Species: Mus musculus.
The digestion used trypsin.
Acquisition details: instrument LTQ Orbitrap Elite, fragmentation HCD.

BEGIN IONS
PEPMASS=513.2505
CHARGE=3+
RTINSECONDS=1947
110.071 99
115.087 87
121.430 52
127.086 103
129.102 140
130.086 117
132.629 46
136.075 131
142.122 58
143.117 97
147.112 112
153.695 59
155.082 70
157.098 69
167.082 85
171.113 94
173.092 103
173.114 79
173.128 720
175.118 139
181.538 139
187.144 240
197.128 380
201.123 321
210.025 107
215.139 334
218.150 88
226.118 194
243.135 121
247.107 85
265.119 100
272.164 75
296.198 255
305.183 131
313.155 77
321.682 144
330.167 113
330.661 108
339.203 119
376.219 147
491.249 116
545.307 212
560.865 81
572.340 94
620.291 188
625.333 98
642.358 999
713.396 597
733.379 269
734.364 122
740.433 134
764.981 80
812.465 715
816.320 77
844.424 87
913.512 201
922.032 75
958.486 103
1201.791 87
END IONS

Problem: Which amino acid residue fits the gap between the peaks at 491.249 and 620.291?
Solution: The step is 129.042; glutamate (E) has residue mass 129.043 and matches it.

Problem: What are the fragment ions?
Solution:
147.112: y1
218.150: y2
305.183: y3
376.219: y4
491.249: y5
620.291: y6
733.379: y7
958.486: y9
201.123: b2
330.167: b3
129.102: y1-H2O
130.086: y1-NH3
173.128: a2
339.203: internal PQL
136.075: imm(Y)

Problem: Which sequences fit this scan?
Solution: SIEYSPQLEDASAK (0.99)
Looks chimeric with: ITVAPGALER/2 at m/z 513.80, with y1 175.118, b2 215.139, y5 545.307, y6 642.358, y7 713.396, y8 812.465, y9 913.512